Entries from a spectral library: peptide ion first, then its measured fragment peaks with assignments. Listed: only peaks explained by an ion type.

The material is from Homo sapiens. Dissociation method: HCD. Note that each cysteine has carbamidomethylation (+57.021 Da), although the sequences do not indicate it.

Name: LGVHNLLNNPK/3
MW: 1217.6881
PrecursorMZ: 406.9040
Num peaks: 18
110.071 75 H immonium
129.102 65 y1-H2O
130.086 14 y1-NH3
147.113 44 y1
226.155 14 y2-H2O
244.166 76 y2
294.156 53 GVH internal
341.180 14 y3-NH3
358.208 13 y3
472.253 61 y4
475.262 100 y8^2
521.286 18 b5
544.795 12 y10-NH3^2
553.304 88 y10^2
585.331 80 y5
698.432 20 y6
795.437 14 y7-NH3
812.463 65 y7
Assignment confidence: 99%

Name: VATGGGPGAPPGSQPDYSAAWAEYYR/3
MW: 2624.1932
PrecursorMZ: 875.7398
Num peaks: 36
101.071 13 Q immonium
136.076 28 Y immonium
159.092 17 W immonium
171.113 9 b2
175.119 37 y1
185.093 9 PD-CO internal
213.087 38 PD internal
252.134 11 PPG internal
321.156 8 y2-NH3
338.182 25 y2
339.166 8 PPGS internal
370.172 12 PGSQ internal
376.151 14 PDY internal
463.182 8 PDYS internal
467.226 60 PPGSQ internal
501.247 22 y3
579.291 8 b8-H2O
597.300 9 b8
630.291 27 y4
640.343 14 a9
650.326 69 b9-H2O
668.337 74 b9
701.327 56 y5
746.331 12 y12^2
746.832 13 y12^2 M+1
887.405 67 y6
930.914 11 y16^2
958.440 60 y7
970.934 11 y17-NH3^2
979.441 100 y17^2
1029.480 41 y8
1116.514 52 y9
1134.556 27 b14
1279.576 26 y10
1394.603 14 y11
1491.656 61 y12
Assignment confidence: 99%

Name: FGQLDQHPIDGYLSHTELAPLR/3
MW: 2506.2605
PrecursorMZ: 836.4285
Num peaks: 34
101.071 47 Q immonium
110.071 96 H immonium
120.081 54 F immonium
136.076 10 Y immonium
175.119 35 y1
183.149 11 PI-CO internal
186.087 6 GQ internal
205.097 12 b2
211.143 9 PI internal
225.097 6 SH internal
235.119 13 HP internal
266.125 10 QH internal
305.161 14 a3
333.156 77 b3
357.176 8 QLD internal
368.230 11 y3-NH3
381.152 14 DQH internal
385.256 30 y3
418.244 9 a4
446.239 13 b4
456.293 28 y4
494.233 6 LDQH internal
543.252 7 b5-H2O
561.268 18 b5
569.377 38 y5
689.324 10 b6
698.421 54 y6
798.391 33 a7
799.467 100 y7
826.386 62 b7
936.527 46 y8
1005.549 10 y9-H2O
1023.557 58 y9
1151.545 14 b10
Assignment confidence: 99%

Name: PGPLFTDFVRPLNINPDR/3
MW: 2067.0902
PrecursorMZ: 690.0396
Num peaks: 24
120.081 22 F immonium
127.087 20 a2
155.082 75 b2
158.094 4 y1-NH3
175.120 100 y1
183.150 83 PL-CO internal
211.145 49 PL internal
249.122 4 FT internal
252.135 38 b3
268.166 8 GPL internal
337.225 91 a4
358.214 10 PLF internal
365.220 59 b4
370.172 6 y3-NH3
484.294 27 a5
512.288 64 b5
574.291 9 PLFTD internal
670.877 16 b12^2
728.365 32 b7
778.916 24 y13^2
779.423 35 y13^2 M+1
852.452 43 y14^2
938.517 16 y8
986.033 26 y17^2
Assignment confidence: 99%

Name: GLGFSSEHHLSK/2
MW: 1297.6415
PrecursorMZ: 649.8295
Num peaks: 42
110.072 7 H immonium
120.081 31 F immonium
129.102 16 y1-H2O
130.087 6 y1-NH3
143.118 73 a2
147.113 14 y1
171.113 42 b2
177.102 27 GF-CO internal
205.098 10 GF internal
216.134 5 y2-H2O
228.134 42 b3
234.145 37 y2
251.150 10 HL internal
275.125 7 HH internal
292.129 5 GFS internal
347.208 22 a4
375.203 5 b4
453.724 7 y8-H2O^2
462.729 22 y8^2
484.288 30 y4
536.265 30 y9^2
555.772 18 y10-H2O^2
564.776 82 y10^2
576.775 3 b11^2
612.309 2 y11-H2O^2
621.343 30 y5
640.822 22 precursor-H2O^2
750.388 11 y6
787.369 7 a8
815.375 11 b8
819.415 2 y7-H2O
837.422 38 y7
906.439 12 y8-H2O
924.452 100 y8
952.428 14 b9
1065.510 20 b10
1071.527 15 y9
1110.537 6 y10-H2O
1111.521 5 y10-NH3
1128.544 55 y10
1134.537 2 b11-H2O
1152.547 6 b11
Assignment confidence: 99%